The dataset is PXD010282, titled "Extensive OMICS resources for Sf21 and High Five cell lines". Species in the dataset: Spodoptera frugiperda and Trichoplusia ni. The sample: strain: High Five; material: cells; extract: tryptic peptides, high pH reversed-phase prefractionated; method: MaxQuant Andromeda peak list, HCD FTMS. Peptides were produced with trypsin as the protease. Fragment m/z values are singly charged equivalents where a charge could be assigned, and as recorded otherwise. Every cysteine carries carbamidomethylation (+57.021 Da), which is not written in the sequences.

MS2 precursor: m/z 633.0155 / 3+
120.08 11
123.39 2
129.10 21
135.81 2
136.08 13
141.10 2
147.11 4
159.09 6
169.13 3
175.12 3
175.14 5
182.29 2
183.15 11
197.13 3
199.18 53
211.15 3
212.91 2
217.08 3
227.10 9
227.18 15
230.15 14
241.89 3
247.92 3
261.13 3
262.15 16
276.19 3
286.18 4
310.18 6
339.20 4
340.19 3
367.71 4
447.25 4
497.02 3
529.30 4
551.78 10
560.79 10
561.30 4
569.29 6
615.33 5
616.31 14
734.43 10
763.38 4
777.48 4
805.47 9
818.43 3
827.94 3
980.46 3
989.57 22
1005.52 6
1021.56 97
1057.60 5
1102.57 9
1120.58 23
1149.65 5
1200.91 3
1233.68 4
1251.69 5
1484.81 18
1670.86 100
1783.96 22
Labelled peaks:
- y1, 147.11
- y2, 310.18
- y5, 569.29
- y9, 1021.56
- y10, 1149.65
- y13, 1484.81
- y15, 1670.86
- y16, 1783.96
- b2, 227.18
- b10, 1102.57
- b10^2+, 551.78
- y1-H2O, 129.10
- y11-NH3, 1233.68
- a2, 199.18
- ES internal, 217.08
- PE internal, 227.10
- TK internal, 230.15
- PEI internal, 340.19
- F immonium, 120.08
- Y immonium, 136.08
Possible sequences:
#1 LLGESFTKPEIITSAYK [secure, 99%]
Modifications: none
Calculated mass: 1896.0244 Da
Matched intensity: 65%
Bond coverage: 9 of 16
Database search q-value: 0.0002
From protein: Kinesin-like protein KIF20B isoform X1 (LOC113499871, A0A7E5W7P1)
Residues: 1131-1147
Residues whose order the peaks leave open: G3-E4, S5-T7, P9-E10, T13-A15